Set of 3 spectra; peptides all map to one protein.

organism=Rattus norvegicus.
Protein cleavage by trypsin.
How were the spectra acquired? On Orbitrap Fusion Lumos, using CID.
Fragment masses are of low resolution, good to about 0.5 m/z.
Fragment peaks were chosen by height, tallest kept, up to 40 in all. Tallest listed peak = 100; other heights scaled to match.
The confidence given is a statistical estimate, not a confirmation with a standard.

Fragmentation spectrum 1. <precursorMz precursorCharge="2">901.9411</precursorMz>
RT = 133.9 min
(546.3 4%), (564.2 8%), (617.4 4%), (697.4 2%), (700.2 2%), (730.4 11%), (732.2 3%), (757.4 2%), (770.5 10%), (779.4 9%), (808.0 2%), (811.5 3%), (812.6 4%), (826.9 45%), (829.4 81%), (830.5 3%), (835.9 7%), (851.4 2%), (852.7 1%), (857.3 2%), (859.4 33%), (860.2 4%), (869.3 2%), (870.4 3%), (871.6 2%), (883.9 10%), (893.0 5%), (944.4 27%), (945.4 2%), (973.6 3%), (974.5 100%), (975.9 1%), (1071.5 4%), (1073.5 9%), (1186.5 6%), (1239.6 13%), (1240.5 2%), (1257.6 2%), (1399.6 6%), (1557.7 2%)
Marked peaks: y5 at 564.2 | y7 +PA at 732.2 | y8 +P at 829.4 | y9 +D at 944.4 | y10 +E at 1073.5 | y11 +L at 1186.5 | y12 +A at 1257.6 | b4 at 617.4 | b5 +L at 730.4 | b6 +E at 859.4 | b7 +D at 974.5 | b8 +P at 1071.5 | b10 +PA at 1239.6 | b11 +C[Carbamidomethyl] at 1399.6 | b13 +GT at 1557.7 | y8-H2O at 811.5 | prec-H2O 2+ at 893.0 | y8 iso1 at 830.5 | b6 iso1 at 860.2 | y9 iso1 at 945.4
Likeliest peptide: [TMT6plex]-STQALEDPPAC[Carbamidomethyl]GTLN (0.99)

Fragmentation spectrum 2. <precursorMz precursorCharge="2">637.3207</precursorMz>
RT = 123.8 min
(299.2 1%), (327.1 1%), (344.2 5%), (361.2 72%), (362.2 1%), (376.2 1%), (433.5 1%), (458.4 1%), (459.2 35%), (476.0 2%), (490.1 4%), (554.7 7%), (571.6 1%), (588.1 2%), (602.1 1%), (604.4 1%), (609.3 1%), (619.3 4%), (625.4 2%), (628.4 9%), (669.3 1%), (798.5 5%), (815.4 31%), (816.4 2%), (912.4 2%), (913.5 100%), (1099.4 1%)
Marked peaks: y2 +WR at 361.2 | y3 +D at 476.0 | y6 +PIE at 815.4 | b2 +[TMT6plex]-ND at 459.2 | b4 +PI at 669.3 | b6 +ED at 913.5 | prec-H2O 2+ at 628.4 | y2 iso1 at 362.2 | y6 iso1 at 816.4
Likeliest peptide: [TMT6plex]-NDPIEDWR (0.99)

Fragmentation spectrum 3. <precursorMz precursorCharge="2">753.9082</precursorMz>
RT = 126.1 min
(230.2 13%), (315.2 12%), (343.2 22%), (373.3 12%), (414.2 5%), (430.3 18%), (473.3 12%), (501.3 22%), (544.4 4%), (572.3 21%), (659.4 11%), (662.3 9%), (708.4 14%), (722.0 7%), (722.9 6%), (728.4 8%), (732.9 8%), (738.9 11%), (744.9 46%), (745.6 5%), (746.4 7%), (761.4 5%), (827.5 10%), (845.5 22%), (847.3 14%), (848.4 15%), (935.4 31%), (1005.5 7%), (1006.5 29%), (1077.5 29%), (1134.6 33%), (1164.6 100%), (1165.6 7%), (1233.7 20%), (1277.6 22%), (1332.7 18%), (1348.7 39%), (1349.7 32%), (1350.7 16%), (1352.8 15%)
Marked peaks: y3 +VVR at 373.3 | y5 +C[Carbamidomethyl]E at 662.3 | y6 +V at 761.4 | y7 +S at 848.4 | y8 +S at 935.4 | y9 +A at 1006.5 | y10 +A at 1077.5 | y11 +S at 1164.6 | b1 +[TMT6plex]-L at 343.2 | b2 +S at 430.3 | b3 +A at 501.3 | b4 +A at 572.3 | b5 +S at 659.4 | b6 +S at 746.4 | b7 +V at 845.5 | b8 +C[Carbamidomethyl] at 1005.5 | b9 +E at 1134.6 | b10 +V at 1233.7 | b11 +V at 1332.7 | b6-H2O at 728.4 | b7-H2O at 827.5 | a1 at 315.2 | a3 at 473.3 | a4 at 544.4 | prec-H2O 2+ at 744.9 | y11 iso1 at 1165.6
Likeliest peptide: [TMT6plex]-LSAASSVC[Carbamidomethyl]EVVR (0.99)

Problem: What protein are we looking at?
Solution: Glucokinase regulatory protein (Gckr, Q07071).

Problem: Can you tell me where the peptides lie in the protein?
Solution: NDPIEDWR (216-223), LSAASSVCEVVR (591-602), STQALEDPPACGTLN (613-627).

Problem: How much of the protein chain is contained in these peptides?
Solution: Residues covered: 35; residues in the protein: 627; coverage: 6%.